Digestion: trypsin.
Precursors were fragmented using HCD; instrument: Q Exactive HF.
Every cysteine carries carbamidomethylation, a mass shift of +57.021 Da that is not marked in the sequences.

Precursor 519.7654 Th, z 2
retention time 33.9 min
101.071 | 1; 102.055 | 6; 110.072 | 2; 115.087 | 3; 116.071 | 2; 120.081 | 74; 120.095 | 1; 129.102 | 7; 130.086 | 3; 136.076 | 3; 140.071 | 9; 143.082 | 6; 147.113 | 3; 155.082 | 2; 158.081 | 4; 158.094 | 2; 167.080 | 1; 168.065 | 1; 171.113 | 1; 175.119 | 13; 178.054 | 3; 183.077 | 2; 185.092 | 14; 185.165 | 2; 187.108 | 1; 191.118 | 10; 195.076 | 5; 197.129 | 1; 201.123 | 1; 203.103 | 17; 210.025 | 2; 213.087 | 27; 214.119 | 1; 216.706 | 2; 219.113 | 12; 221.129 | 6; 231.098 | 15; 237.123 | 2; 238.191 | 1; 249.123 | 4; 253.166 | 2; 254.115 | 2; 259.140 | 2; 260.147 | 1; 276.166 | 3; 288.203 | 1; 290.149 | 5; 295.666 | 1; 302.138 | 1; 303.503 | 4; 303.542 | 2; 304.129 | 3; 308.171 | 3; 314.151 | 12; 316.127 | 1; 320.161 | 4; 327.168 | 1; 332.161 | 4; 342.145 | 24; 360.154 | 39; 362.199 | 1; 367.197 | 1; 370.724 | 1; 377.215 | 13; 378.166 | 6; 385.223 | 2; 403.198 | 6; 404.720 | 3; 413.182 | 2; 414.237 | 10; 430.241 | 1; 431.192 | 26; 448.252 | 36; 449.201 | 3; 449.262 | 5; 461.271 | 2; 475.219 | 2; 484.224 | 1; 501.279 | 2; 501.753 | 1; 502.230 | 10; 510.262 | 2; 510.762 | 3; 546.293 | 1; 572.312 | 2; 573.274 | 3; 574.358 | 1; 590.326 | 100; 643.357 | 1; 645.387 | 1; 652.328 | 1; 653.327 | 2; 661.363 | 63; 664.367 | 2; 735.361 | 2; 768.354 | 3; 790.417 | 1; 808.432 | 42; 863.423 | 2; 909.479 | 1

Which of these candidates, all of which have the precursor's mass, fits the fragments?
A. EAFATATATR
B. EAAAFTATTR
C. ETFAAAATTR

Option C.

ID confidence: 0.99
Interpreted peaks: {"a1": 102.055, "internal AA-CO": 115.087, "imm. F": 120.081, "internal AA": 143.082, "y1-NH3": 158.094, "y1": 175.119, "internal FA-CO": 191.118, "a2": 203.103, "b2-H2O": 213.087, "internal AAA": 214.119, "internal FA": 219.113, "internal TF-CO": 221.129, "b2": 231.098, "internal TF": 249.123, "y2-NH3": 259.140, "y5 2+": 260.147, "y2": 276.166, "internal FAA": 290.149, "y6 2+": 295.666, "internal TFA": 320.161, "b3-H2O": 360.154, "y3": 377.215, "b3": 378.166, "y8 2+": 404.720, "y4-H2O": 430.241, "b4-H2O": 431.192, "y4": 448.252, "b4": 449.201, "y5-H2O": 501.279, "b5-H2O": 502.230, "parent-H2O 2+": 510.762, "y6-H2O": 572.312, "y6": 590.326, "y7-H2O": 643.357, "y7": 661.363, "y8-H2O": 790.417, "y8": 808.432, "y9": 909.479}